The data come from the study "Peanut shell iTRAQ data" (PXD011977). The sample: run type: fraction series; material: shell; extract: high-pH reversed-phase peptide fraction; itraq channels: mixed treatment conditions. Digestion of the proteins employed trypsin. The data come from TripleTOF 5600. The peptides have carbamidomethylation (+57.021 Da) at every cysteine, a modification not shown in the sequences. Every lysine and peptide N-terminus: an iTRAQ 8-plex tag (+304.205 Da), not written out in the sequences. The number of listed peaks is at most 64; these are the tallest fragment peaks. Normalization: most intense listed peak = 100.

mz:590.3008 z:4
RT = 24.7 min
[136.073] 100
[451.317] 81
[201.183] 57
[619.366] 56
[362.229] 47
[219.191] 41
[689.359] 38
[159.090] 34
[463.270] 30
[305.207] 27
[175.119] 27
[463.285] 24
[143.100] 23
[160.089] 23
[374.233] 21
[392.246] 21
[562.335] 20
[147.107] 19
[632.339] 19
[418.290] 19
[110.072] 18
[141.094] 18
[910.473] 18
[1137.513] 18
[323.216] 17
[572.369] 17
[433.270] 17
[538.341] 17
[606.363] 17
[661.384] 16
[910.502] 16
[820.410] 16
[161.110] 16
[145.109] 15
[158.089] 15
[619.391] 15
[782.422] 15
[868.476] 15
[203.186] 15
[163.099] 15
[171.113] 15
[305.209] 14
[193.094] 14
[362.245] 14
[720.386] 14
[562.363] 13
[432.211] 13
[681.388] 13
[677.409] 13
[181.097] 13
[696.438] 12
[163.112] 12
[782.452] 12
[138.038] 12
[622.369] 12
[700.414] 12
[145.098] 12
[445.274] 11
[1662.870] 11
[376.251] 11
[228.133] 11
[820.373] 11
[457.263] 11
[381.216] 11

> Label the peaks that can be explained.
- 136.07: imm. Y
- 619.37: b4
- 689.36: y6
- 175.12: y1
- 463.29: b2
- 392.25: b1
- 632.34: y5
- 1137.51: y10
- 910.50: b6
- 820.41: y7
- 158.09: y1-NH3
- 782.42: b5
- 445.27: b2-H2O
- 228.13: internal-AVG

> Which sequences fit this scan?
SAVGYQPTLSTEMGSLQER (99%)

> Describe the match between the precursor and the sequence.
The calculated m/z comes out at 590.3033, for an error of -4.2 ppm.

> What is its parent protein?
ATP synthase subunit beta, plastid (Ahy_B02g059665, A0A445AGZ1), residues 288 to 306 (not unique: other genes encoding it, 6).

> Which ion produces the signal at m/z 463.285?
The peak at m/z 463.285 comes from b2, that is, the first 2 residues (SA), charge 1+.